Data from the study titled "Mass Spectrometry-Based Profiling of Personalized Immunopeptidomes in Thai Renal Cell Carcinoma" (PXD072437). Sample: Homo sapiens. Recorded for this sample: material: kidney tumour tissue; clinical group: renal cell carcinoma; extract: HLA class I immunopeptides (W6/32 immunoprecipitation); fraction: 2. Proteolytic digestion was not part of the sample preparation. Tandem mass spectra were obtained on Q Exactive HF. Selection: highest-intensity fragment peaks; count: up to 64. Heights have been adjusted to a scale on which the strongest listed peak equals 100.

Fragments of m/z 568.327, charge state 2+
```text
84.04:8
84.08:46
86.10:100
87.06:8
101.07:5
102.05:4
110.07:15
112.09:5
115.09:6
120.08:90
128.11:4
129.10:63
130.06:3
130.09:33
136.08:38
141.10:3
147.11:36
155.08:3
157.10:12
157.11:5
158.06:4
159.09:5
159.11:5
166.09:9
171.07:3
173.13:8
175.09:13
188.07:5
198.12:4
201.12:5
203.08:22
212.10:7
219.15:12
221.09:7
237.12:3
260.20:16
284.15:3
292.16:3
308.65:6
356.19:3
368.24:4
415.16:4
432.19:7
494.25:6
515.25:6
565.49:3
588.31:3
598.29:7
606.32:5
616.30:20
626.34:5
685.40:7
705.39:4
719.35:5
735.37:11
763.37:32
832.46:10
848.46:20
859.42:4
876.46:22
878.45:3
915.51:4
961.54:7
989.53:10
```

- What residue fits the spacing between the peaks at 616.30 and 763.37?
  The distance between the peaks is 147.07, which fits the residue mass of phenylalanine (F), 147.07.

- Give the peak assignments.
  147.11: y_1
260.20: y_2
515.25: b_4
616.30: b_5
308.65: b_5^2+
763.37: b_6
876.46: b_7
989.53: b_8
129.10: y_1-18
130.09: y_1-17
961.54: y_8-18
598.29: b_5-18
859.42: b_7-17
588.31: a_5
735.37: a_6
848.46: a_7
84.04: imm(E-18)
84.08: imm(K-17)
86.10: imm(L/I)
101.07: imm(Q)
102.05: imm(E)
112.09: imm(R-17)
120.08: imm(F)

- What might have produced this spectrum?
  RTEQTFILK (confidence 99%)